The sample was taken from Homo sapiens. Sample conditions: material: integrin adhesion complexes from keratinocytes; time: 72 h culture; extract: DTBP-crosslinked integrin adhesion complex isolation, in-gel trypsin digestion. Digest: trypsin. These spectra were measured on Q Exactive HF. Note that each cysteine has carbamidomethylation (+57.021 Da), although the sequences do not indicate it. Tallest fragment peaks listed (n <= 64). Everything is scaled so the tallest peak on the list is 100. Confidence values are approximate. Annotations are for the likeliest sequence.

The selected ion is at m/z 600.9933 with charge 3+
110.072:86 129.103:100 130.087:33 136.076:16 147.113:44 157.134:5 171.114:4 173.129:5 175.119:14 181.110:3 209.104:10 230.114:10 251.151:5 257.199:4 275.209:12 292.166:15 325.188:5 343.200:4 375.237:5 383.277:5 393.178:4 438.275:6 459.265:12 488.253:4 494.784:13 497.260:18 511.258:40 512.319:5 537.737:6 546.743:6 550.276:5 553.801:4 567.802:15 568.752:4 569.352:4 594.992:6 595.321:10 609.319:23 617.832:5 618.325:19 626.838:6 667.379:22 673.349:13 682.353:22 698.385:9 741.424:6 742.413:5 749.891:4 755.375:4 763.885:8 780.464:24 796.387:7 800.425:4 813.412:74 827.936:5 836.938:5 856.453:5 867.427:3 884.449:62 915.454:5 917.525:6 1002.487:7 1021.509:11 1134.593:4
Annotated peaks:
m/z 147.113: y1
m/z 275.209: y2
m/z 438.275: y3
m/z 667.379: y5
m/z 780.464: y6
m/z 917.525: y7
m/z 459.265: y7++
m/z 494.784: y8++
m/z 383.277: b3
m/z 512.319: b4
m/z 698.385: b6
m/z 813.412: b7
m/z 884.449: b8
m/z 1021.509: b9
m/z 511.258: b9++
m/z 1134.593: b10
m/z 567.802: b10++
m/z 618.325: b11++
m/z 682.353: b12++
m/z 763.885: b13++
m/z 827.936: b14++
m/z 129.103: y1-H2O
m/z 130.087: y1-NH3
m/z 257.199: y2-H2O
m/z 325.188: y5-H2O++
m/z 796.387: b7-NH3
m/z 867.427: b8-NH3
m/z 609.319: b11-H2O++
m/z 673.349: b12-H2O++
m/z 755.375: b13-NH3++
m/z 856.453: a8
m/z 594.992: prec-H2O+++
m/z 595.321: prec-NH3+++
m/z 181.110: int(AH-CO)
m/z 209.104: int(AH)
m/z 230.114: int(TQ)
m/z 251.151: int(HL)
m/z 292.166: int(YK)
m/z 343.200: int(LTQ)
m/z 393.178: int(TQY)
m/z 110.072: immonium H
m/z 136.076: immonium Y
First choice: RLLEGEDAHLTQYKK (99%)
Explained intensity: 86%
Cleavages seen: 11 of 14
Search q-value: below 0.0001
From protein: Keratin, type I cytoskeletal 17 (KRT17, Q04695)
Position in protein: 386-400
Neutral mass: 1799.958 Da
Order taken from the database: R1-L3, G5-E6